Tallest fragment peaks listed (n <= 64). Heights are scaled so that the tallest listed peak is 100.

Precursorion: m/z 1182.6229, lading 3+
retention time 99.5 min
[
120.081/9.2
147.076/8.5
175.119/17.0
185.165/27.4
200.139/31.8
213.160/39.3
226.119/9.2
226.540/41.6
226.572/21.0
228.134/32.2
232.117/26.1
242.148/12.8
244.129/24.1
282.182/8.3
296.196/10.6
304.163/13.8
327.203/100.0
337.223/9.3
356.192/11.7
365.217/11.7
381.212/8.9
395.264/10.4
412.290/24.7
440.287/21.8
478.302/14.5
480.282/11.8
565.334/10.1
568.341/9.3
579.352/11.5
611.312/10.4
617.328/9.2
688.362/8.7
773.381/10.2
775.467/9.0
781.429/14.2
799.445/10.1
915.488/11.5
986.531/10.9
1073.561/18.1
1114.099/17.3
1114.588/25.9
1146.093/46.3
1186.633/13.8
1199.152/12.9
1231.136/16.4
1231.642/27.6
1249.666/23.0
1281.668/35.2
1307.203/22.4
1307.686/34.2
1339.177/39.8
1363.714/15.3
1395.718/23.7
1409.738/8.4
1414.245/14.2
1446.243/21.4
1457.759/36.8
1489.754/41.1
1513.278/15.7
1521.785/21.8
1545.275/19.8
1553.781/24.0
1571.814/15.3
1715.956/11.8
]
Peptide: VLNIQSTIDTGLPALRDM(+15.99)LYELSANLAALEER, probability 0.99
Modified residues: oxidation on M18; Share of listed intensity explained: 70%; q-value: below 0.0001; From protein: Uncharacterized protein (Ferpe_1916, H9UEM2); Protein's organism: Fervidobacterium pennivorans; Residues whose order the peaks leave open: V1-L2, G11-L12, P13-E21, N25-L26, A28-E30
Annotation: y1 = 175.119, y2 = 304.163, y5 = 617.328, y6 = 688.362, y8 = 915.488, y9 = 986.531, y10 = 1073.561, y11 = 1186.633, y20²⁺ = 1146.093, y22²⁺ = 1231.136, y23²⁺ = 1281.668, y24²⁺ = 1339.177, y25²⁺ = 1395.718, y26²⁺ = 1446.243, y27²⁺ = 1489.754, y28²⁺ = 1553.781, b2 = 213.160, b3 = 327.203, b4 = 440.287, b5 = 568.341, y23-CH4SO²⁺ = 1249.666, y25-CH4SO²⁺ = 1363.714, y26-CH4SO²⁺ = 1414.245, y27-CH4SO²⁺ = 1457.759, y28-CH4SO²⁺ = 1521.785, y28-NH3²⁺ = 1545.275, b24-H2O²⁺ = 1307.203, b24-NH3²⁺ = 1307.686, a2 = 185.165, a4 = 412.290, internal LN-CO = 200.139, internal LN = 228.134, internal IQ = 242.148, internal LPA = 282.182, internal NIQ = 356.192, internal LPAL = 395.264, y22²⁺ M+1 = 1231.642

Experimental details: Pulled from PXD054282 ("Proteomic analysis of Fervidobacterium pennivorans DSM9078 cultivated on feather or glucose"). The biological material was derived from Fervidobacterium pennivorans DSM 9078. Sample details: strain: DSM 9078; genome: CP003260. The proteins underwent trypsin digestion. MS/MS acquired on Orbitrap Exploris 480.